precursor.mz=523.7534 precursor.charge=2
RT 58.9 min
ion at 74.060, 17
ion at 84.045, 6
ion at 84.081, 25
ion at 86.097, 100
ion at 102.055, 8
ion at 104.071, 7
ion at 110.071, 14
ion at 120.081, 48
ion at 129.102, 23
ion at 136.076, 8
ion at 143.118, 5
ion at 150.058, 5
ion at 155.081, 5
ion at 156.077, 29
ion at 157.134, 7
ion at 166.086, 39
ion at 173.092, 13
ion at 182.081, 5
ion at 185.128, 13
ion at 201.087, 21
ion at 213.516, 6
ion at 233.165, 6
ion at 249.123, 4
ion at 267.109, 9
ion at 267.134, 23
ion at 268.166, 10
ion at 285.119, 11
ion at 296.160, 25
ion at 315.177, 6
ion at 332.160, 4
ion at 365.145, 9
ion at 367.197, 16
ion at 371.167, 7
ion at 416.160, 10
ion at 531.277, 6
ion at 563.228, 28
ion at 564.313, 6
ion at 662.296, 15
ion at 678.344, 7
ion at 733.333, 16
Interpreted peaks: y1 +H at 156.077; y2 +E at 285.119; y3 +M at 416.160; y4 +F at 563.228; y5 +V at 662.296; y6 +A at 733.333; b2 +EA at 201.087; y2-H2O at 267.109; b3-H2O at 296.160; b4-H2O at 367.197; a1 at 102.055; a2 at 173.092; internal AI-CO at 157.134; internal AI at 185.128; E-H2O immonium at 84.045; L/I immonium at 86.097; H immonium at 110.071; F immonium at 120.081
Proposed peptides:
- EAIAVFMEH (0.99)
Calculated mass: 1045.4903 Da
Precursor error: +1.9 ppm
Explained intensity: 62%
Protein's organism: Homo sapiens
Precursor neutral mass: 1045.492 Da
Stretches of unproven order: E1-A2

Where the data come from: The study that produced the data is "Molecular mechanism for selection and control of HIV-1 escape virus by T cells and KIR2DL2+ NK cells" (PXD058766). The study's record names Homo sapiens and Human immunodeficiency virus 1. The sample: strain: CD4.221-C*12:02; material: B lymphoblastoid cells; treatment: HIV-1 NL4-3 PolV472A infection; genotype: virus Pol V472A mutant; time: 3 days post infection; extract: HLA class I peptides (W6/32 immunoprecipitation); fraction: odd fraction pool. The peptides under study were measured in the absence of a protease digestion step. Spectra were acquired on Q Exactive HF.